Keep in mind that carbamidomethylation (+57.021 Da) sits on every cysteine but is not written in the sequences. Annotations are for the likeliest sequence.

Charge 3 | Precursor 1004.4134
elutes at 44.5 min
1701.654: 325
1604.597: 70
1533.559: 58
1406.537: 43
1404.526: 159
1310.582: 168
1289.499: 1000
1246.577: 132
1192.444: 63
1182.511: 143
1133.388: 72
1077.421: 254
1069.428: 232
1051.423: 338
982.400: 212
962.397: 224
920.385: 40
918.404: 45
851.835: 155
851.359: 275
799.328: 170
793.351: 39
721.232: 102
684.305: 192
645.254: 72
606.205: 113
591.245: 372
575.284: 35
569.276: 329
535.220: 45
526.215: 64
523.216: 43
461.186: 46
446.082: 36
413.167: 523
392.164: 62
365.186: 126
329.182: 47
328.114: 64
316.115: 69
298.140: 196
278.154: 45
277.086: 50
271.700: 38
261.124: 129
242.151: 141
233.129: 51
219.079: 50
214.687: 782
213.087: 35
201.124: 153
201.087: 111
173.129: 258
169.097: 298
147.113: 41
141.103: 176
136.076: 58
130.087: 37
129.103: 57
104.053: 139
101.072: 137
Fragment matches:
y1 +K	147.113
y2 +M	278.154
y3 +S	365.186
y5 +GF	569.276
y6 +D	684.305
y7 +D	799.328
y8 +Y	962.397
y9 +D	1077.421
y10 +D	1192.444
y11 +P	1289.499
y11^2	645.254
y12 +D	1404.526
y13 +E	1533.559
y14 +A	1604.597
y15 +P	1701.654
b2 +M[+15.9949]E	277.086
b5 +KGE	591.245
b7 +PY	851.359
b8 +M	982.400
b9 +S	1069.428
b9^2	535.220
b10 +I	1182.511
b11 +Q	1310.582
y1-H2O	129.103
y1-NH3	130.087
y2-NH3	261.124
b2-CH4SO	213.087
b8-CH4SO	918.404
b9-H2O	1051.423
b9-H2O^2	526.215
b11-CH4SO	1246.577
PA-CO internal	141.103
PA internal	169.097
SI-CO internal	173.129
AE internal	201.087
SI internal	201.124
MS internal	219.079
IQ internal	242.151
PAE internal	298.140
AED internal	316.115
DPD internal	328.114
SIQ internal	329.182
PYM internal	392.164
PAED internal	413.167
PDDYD internal	606.205
PDDYDD internal	721.232
immonium Q	101.072
immonium M	104.053
immonium Y	136.076
Best hit: M[+15.9949]EKGEPYMSIQPAEDPDDYDDGFSMK
Posterior probability: 99%
Precursor mass error: -0.4 ppm | Explained intensity: 86% | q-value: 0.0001 | Neutral mass: 3010.218 Da | Residues whose order the peaks leave open: M1-E2, K3-E5, P6-Y7, G22-F23

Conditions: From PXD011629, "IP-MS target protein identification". The sample: material: SDS-PAGE gel band of immunoprecipitate; treatment: immunoprecipitation with monoclonal antibody; extract: antibody pull-down, in-gel digest. Proteins were proteolysed with trypsin. Note that fragmentation was by HCD.